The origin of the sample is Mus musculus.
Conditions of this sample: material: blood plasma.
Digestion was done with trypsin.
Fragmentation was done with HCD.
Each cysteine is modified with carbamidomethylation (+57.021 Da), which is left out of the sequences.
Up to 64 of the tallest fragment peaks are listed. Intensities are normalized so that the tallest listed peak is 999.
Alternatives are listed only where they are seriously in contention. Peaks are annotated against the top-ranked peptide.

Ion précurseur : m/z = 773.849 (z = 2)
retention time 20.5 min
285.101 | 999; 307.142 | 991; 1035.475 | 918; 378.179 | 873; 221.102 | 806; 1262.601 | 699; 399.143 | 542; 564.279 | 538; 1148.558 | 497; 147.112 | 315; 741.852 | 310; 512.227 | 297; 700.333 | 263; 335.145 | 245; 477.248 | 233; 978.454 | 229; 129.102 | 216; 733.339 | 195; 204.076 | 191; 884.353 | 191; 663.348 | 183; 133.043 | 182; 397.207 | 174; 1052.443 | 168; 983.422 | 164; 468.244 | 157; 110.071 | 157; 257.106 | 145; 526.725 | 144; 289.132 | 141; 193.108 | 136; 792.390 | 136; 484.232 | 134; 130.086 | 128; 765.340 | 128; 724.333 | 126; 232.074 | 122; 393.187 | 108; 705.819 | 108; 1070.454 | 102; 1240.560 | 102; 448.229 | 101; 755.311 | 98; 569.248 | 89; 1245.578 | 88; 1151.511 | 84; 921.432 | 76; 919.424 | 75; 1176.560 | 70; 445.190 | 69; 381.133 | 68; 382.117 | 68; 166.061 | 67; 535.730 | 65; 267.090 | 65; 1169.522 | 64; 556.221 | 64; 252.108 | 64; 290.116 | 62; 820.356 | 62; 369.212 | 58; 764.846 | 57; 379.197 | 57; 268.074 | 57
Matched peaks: y1 +K = 147.112, y2 +C = 307.142, y3 +A = 378.179, y4 +V = 477.248, y5 +S = 564.279, y6 +V = 663.348, y7 +E = 792.390, y8 +E = 921.432, y9 +G = 978.454, y10 +G = 1035.475, y11 +L = 1148.558, y12 +N = 1262.601, y13++ +H = 700.333, b2 +M[Oxidation]H = 285.101, b3 +N = 399.143, b4 +L = 512.227, b5 +G = 569.248, b7 +GE = 755.311, b8 +E = 884.353, b9 +V = 983.422, b10 +S = 1070.454, b10++ = 535.730, b11 +V = 1169.522, b12 +A = 1240.560, y1-H2O = 129.102, y1-NH3 = 130.086, y2-H2O = 289.132, y2-NH3 = 290.116, y12-NH3 = 1245.578, b2-CH4SO = 221.102, b2-H2O = 267.090, b3-CH4SO = 335.145, b3-H2O = 381.133, b3-NH3 = 382.117, b4-CH4SO = 448.229, b8-CH4SO = 820.356, b9-CH4SO = 919.424, b10-H2O = 1052.443, b10-H2O++ = 526.725, b11-H2O = 1151.511, b12-CH4SO = 1176.560, a2 = 257.106, a4 = 484.232, precursor-CH4SO++ = 741.852, precursor-H2O++ = 764.846, precursor-NH3++ = 765.340, internal AC = 232.074, internal HN = 252.108, internal EEVS = 445.190, imm. H = 110.071, imm. C(cam) = 133.043
Peptide candidates:
- M[Oxidation]HNLGGEEVSVACK | 85%
- MH[Oxidation]NLGGEEVSVACK | 15%
These differ only in where the modification sits.
PTMs: oxidation on M1 | Share of listed intensity explained: 89% | Cleavages seen: 13 of 13 | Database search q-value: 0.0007 | From protein: Alpha-2-HS-glycoprotein (Ahsg, P29699) | Taxon: Mus musculus